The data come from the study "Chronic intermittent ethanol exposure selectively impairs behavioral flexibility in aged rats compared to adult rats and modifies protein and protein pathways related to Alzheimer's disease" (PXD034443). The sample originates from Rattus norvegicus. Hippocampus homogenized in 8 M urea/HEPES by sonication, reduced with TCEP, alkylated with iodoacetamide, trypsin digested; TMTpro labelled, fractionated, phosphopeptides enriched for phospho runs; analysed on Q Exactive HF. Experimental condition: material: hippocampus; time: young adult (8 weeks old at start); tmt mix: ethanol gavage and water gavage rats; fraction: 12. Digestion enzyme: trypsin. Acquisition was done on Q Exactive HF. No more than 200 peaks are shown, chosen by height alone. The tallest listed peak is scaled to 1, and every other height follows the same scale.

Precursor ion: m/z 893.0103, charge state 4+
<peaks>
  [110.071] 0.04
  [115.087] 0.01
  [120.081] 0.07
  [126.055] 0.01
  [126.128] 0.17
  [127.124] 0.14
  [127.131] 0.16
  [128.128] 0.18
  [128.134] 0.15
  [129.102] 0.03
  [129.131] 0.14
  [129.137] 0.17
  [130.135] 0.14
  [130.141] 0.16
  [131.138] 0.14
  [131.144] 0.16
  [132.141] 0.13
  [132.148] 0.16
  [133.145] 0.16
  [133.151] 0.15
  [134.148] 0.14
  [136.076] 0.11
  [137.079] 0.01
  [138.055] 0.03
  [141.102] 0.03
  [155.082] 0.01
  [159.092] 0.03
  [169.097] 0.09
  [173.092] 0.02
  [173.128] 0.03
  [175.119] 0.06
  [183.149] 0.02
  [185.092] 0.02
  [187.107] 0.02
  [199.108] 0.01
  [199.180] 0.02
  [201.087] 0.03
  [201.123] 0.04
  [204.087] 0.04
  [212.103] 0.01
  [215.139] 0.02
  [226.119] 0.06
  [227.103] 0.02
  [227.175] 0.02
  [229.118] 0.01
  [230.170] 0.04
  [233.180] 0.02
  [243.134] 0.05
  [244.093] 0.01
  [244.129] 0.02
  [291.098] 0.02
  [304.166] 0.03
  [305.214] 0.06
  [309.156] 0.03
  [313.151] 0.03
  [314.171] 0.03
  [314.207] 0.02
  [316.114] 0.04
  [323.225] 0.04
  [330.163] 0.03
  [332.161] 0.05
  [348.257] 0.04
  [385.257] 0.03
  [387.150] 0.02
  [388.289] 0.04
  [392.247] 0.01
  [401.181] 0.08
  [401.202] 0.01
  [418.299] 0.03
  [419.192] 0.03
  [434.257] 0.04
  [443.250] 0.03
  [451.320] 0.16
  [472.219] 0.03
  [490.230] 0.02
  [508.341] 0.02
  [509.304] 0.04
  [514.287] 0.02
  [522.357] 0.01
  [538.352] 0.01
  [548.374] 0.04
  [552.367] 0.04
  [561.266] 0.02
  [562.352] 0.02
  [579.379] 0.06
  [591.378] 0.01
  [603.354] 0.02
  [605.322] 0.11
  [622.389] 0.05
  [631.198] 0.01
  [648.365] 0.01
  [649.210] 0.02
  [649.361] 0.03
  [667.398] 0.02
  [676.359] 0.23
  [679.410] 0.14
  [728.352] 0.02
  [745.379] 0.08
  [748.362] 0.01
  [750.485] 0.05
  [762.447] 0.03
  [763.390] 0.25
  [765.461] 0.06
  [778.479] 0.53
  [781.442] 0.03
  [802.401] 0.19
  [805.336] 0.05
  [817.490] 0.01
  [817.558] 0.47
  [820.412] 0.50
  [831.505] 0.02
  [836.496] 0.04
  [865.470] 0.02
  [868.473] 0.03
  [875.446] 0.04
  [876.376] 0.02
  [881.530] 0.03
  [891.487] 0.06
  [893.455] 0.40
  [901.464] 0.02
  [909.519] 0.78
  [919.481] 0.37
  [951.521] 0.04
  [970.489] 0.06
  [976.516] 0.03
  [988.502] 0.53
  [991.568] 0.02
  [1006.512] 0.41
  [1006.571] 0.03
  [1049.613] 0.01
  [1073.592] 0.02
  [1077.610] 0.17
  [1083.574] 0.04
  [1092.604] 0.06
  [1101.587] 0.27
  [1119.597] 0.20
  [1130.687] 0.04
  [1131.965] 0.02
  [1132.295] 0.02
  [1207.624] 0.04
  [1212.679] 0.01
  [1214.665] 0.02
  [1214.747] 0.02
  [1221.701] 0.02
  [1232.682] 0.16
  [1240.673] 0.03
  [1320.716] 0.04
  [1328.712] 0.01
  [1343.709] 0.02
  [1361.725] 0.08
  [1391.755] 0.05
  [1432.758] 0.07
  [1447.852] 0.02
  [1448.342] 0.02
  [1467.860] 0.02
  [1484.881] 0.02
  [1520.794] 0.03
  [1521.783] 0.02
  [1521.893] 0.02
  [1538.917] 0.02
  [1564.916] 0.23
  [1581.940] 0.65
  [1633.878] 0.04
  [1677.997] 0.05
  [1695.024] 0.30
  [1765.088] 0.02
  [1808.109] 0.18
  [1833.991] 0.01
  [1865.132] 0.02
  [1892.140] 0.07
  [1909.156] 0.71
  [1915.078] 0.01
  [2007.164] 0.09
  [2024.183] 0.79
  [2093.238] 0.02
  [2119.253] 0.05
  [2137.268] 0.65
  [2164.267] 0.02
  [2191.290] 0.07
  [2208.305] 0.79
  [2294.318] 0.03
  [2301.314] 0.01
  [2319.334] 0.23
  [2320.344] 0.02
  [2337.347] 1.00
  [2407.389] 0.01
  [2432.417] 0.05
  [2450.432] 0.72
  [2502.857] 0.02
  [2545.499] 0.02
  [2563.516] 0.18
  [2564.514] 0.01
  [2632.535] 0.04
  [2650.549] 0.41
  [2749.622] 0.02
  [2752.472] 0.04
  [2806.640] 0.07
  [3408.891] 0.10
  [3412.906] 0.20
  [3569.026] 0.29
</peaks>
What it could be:
1) [TMTpro]-EGNASGVSLLEALDTILPPTRPTDK[TMTpro]PLR	very high
Modifications: a TMTpro tag on the N-terminus and a TMTpro tag on K25; Chemical formula: C145[13C]14H268N38[15N]4O49; Calculated mass: 3568.0121 Da; Precursor mass error: -0.0 ppm; Share of listed intensity explained: 73%; Cleavages seen: 21 of 27; Measured neutral mass: 3568.012 Da; Stretches of unproven order: G2-N3, P19-R21, P22-D24, P26-L27
Marked peaks: [(175.119, "y_1"), (385.257, "y_3"), (817.558, "y_4"), (1130.687, "y_7"), (1484.881, "y_10"), (1581.940, "y_11"), (1695.024, "y_12"), (1808.109, "y_13"), (1909.156, "y_14"), (2024.183, "y_15"), (2137.268, "y_16"), (2208.305, "y_17"), (2337.347, "y_18"), (2450.432, "y_19"), (2563.516, "y_20"), (2650.549, "y_21"), (2749.622, "y_22"), (2806.640, "y_23"), (434.257, "b_1"), (605.322, "b_3"), (676.359, "b_4"), (763.390, "b_5"), (820.412, "b_6"), (919.481, "b_7"), (1006.512, "b_8"), (1119.597, "b_9"), (1232.682, "b_10"), (1361.725, "b_11"), (1432.758, "b_12"), (2752.472, "b_24"), (1467.860, "y_10-NH3"), (1564.916, "y_11-NH3"), (1677.997, "y_12-NH3"), (1892.140, "y_14-NH3"), (2007.164, "y_15-NH3"), (2119.253, "y_16-H2O"), (2191.290, "y_17-NH3"), (2319.334, "y_18-H2O"), (2432.417, "y_19-H2O"), (2545.499, "y_20-H2O"), (2632.535, "y_21-H2O"), (745.379, "b_5-H2O"), (802.401, "b_6-H2O"), (901.464, "b_7-H2O"), (988.502, "b_8-H2O"), (1101.587, "b_9-H2O"), (1214.665, "b_10-H2O"), (1343.709, "b_11-H2O"), (648.365, "a_4"), (891.487, "a_7"), (3569.026, "precursor"), (169.097, "internal-VS-H2O"), (173.092, "internal-EA-CO"), (173.128, "internal-SL-CO"), (187.107, "internal-VS"), (199.108, "internal-PT"), (199.180, "internal-LL-CO"), (201.087, "internal-EA"), (201.123, "internal-SL"), (215.139, "internal-TI"), (226.119, "internal-SGV-H2O"), (227.175, "internal-LL"), (229.118, "internal-LD"), (243.134, "internal-LE"), (244.129, "internal-SGV"), (314.171, "internal-LEA"), (314.207, "internal-SLL"), (401.202, "internal-ALDT"), (443.250, "internal-SLLE"), (305.214, "tag ion"), (126.128, "tag reporter"), (127.124, "tag reporter"), (127.131, "tag reporter"), (128.128, "tag reporter"), (128.134, "tag reporter"), (129.131, "tag reporter"), (129.137, "tag reporter"), (130.135, "tag reporter"), (130.141, "tag reporter"), (131.138, "tag reporter"), (131.144, "tag reporter"), (132.141, "tag reporter"), (132.148, "tag reporter"), (133.145, "tag reporter"), (133.151, "tag reporter"), (134.148, "tag reporter"), (2320.344, "y_18-H2O M+1"), (2564.514, "y_20 M+1")]